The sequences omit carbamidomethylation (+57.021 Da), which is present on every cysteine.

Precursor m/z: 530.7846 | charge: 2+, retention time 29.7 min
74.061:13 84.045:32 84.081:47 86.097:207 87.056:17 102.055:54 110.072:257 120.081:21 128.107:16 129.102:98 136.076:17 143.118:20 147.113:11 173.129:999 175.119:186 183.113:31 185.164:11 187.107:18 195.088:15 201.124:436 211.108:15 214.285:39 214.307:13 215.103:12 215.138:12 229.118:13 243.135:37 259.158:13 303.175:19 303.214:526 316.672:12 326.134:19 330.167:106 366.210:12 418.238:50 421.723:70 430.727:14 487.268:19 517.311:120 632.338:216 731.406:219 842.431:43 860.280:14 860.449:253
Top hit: SLEVDVDKR
Conf.: near certain, 99%
Modified residues: none | Chemical formula: C44H77N13O17 | Mass error: -1.3 ppm | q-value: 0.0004 | Source protein: non-specific serine/threonine protein kinase (DPMN_004239, A0A9D4MPZ4) | Precursor neutral mass: 1059.555 Da | Order not shown by the fragments: none
Annotated peaks: 173.13: a2+, 303.21: y2+, 201.12: b2+, 860.45: y7+, 731.41: y6+, 632.34: y5+, 86.10: imm(L/I), 175.12: y1+, 517.31: y4+, 330.17: b3+, 421.72: y7-H2O++, 102.06: imm(E), 418.24: y3+, 84.08: imm(K-NH3), 842.43: y7-H2O+, 243.14: int LE, 84.05: imm(E-H2O), 183.11: b2-H2O+, 487.27: y8++, 187.11: int VD-CO, 211.11: int EV-H2O, 430.73: y7++, 229.12: int EV, 259.16: y4++, 366.21: y6++, 215.14: int LE-CO, 215.10: int VD, 316.67: y5++

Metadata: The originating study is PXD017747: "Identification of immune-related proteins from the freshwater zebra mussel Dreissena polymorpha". The specimen is from Dreissena polymorpha. Enzyme used for proteolysis: trypsin. Measurements were performed with Q Exactive HF as the instrument.